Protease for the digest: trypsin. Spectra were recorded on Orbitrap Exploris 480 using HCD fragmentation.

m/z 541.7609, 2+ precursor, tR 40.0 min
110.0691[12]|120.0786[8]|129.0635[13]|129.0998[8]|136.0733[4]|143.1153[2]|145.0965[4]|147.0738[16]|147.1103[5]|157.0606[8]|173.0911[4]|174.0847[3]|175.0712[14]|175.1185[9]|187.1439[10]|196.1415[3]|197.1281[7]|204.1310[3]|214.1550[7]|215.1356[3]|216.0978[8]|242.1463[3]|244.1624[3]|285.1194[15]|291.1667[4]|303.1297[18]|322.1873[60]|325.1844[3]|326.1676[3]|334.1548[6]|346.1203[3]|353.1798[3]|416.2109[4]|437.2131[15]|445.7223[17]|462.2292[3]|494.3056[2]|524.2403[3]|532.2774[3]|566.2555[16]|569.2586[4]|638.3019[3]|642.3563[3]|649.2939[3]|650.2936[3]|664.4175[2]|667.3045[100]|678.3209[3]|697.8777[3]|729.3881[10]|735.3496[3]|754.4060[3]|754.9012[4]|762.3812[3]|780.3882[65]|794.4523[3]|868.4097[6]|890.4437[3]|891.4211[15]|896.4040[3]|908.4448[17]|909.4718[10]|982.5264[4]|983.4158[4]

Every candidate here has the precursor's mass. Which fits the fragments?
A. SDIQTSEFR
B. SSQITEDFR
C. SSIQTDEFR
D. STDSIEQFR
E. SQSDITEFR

The answer is B. Per candidate, the matched b and y ions number 2 for A, 11 for B, 8 for C, 2 for D and 5 for E.

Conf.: 0.99
Ions assigned:
- 120.0786: F immonium
- 147.0738: a2
- 157.0606: b2-H2O
- 175.0712: b2
- 175.1185: y1
- 216.0978: int SQ
- 285.1194: b3-H2O
- 303.1297: b3
- 322.1873: y2
- 334.1548: y5^2
- 416.2109: b4
- 437.2131: y3
- 445.7223: y7-H2O^2
- 566.2555: y4
- 649.2939: y5-H2O
- 667.3045: y5
- 762.3812: y6-H2O
- 780.3882: y6
- 891.4211: y7-NH3
- 908.4448: y7